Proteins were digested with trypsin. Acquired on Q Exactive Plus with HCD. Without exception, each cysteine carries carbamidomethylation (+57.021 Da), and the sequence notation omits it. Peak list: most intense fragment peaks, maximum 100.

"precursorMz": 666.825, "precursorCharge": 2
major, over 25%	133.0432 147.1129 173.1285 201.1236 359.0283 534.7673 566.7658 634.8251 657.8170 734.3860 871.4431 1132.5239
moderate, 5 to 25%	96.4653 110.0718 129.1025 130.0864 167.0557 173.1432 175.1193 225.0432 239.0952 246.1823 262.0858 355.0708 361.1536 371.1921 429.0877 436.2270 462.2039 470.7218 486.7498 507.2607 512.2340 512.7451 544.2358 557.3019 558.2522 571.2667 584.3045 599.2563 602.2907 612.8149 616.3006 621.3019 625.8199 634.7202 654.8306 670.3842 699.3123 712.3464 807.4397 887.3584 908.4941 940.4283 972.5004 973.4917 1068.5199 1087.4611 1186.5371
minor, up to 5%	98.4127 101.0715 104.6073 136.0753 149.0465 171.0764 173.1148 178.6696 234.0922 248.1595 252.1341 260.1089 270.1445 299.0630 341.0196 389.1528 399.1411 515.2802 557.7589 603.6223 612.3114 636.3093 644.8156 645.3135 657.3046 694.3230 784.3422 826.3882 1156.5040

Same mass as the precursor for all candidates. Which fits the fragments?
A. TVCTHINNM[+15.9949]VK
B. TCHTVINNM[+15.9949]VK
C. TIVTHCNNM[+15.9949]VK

Answer: A, TVCTHINNM[+15.9949]VK.

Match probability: 99%
What each peak is:
110.07 → immonium H
129.10 → y1-H2O
130.09 → y1-NH3
133.04 → immonium C(cam)
147.11 → y1
173.13 → a2
201.12 → b2
234.09 → internal CT-CO
246.18 → y2
260.11 → internal VC
262.09 → internal CT
361.15 → b3
436.23 → y7^2
462.20 → b4
470.72 → b8^2
486.75 → y8^2
507.26 → y4
534.77 → y9-CH4SO^2
544.24 → b9^2
557.30 → y5-CH4SO
557.76 → y9-H2O^2
558.25 → y9-NH3^2
566.77 → y9^2
571.27 → a5
584.30 → y10-CH4SO^2
599.26 → b5
616.30 → y10^2
621.30 → y5
634.83 → p-CH4SO^2
657.82 → p-H2O^2
670.38 → y6-CH4SO
712.35 → b6
734.39 → y6
826.39 → b7
871.44 → y7
908.49 → y8-CH4SO
940.43 → b8
972.50 → y8
1068.52 → y9-CH4SO
1087.46 → b9
1132.52 → y9
1186.54 → b10